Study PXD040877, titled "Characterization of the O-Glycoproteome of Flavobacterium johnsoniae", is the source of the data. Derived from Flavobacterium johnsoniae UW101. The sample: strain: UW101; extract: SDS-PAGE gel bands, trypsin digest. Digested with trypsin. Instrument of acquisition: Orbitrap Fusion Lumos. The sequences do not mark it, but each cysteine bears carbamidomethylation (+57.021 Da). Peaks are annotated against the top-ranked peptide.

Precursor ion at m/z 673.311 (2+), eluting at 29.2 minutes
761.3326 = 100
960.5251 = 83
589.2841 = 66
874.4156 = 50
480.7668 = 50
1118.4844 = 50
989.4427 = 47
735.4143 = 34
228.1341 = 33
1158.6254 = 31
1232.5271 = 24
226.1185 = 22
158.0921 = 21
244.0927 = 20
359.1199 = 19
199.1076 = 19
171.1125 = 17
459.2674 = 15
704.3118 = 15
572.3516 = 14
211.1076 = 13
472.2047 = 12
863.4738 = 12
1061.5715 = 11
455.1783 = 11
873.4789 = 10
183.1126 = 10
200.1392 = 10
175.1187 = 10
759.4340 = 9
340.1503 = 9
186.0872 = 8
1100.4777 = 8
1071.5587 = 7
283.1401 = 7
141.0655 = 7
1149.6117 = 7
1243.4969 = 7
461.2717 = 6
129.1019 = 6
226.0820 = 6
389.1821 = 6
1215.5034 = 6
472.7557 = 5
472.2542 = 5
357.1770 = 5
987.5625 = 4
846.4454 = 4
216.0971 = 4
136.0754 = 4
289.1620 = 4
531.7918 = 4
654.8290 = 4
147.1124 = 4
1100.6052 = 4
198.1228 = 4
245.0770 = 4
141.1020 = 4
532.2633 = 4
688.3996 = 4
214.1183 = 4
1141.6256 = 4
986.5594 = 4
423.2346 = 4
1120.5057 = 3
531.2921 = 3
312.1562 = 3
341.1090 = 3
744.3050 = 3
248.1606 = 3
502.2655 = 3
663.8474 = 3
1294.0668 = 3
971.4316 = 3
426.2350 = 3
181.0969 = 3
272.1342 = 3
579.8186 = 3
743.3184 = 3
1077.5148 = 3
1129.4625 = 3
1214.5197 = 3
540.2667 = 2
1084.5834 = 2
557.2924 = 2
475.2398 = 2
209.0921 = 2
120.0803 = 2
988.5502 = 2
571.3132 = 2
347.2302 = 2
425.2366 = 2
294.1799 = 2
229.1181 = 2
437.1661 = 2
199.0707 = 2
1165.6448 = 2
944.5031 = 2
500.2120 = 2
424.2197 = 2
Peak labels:
| m/z | ion |
|---|---|
| 158.09 | y_1-17 |
| 171.11 | LG internal |
| 175.12 | y_1 |
| 200.14 | a_2 |
| 211.11 | b_2-17 |
| 216.10 | NE-28 internal |
| 226.08 | NE-18 internal |
| 228.13 | b_2 |
| 229.12 | DL internal |
| 244.09 | NE internal |
| 245.08 | ED internal |
| 272.13 | y_2-17 |
| 289.16 | y_2 |
| 340.15 | b_3-17 |
| 341.11 | NED-18 internal |
| 357.18 | b_3 |
| 359.12 | NED internal |
| 455.18 | b_4-17 |
| 472.20 | b_4 |
| 475.24 | y_3 |
| 532.26 | y_4 |
| 589.28 | y_5 |
| 704.31 | y_6 |
| 743.32 | y_7-18 |
| 744.31 | y_7-17 |
| 761.33 | y_7 |
| 874.42 | y_8 |
| 971.43 | y_9-18 |
| 989.44 | y_9 |
| 1100.48 | y_10-18 |
| 1118.48 | y_10 |
| 1214.52 | y_11-18 |
| 1215.50 | y_11-17 |
| 1232.53 | y_11 |
Peptide call: INEDLGDGGWNR
Confidence: 0.99
Calculated mass: 1344.6058 Da
Explained intensity: 53%
Bond coverage: 11 of 11
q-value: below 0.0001
Measured neutral mass: 1344.607 Da
Residues whose order the peaks leave open: none
Apparently also in the isolation window: GSVNLNANLNVTK, charge 2, m/z 672.37; its peaks: y_1 147.11, y_2 248.16, y_3 347.23, y_4 461.27, y_6 688.40, y_7 759.43, y_8 873.48, y_9 986.56, y_10 1100.61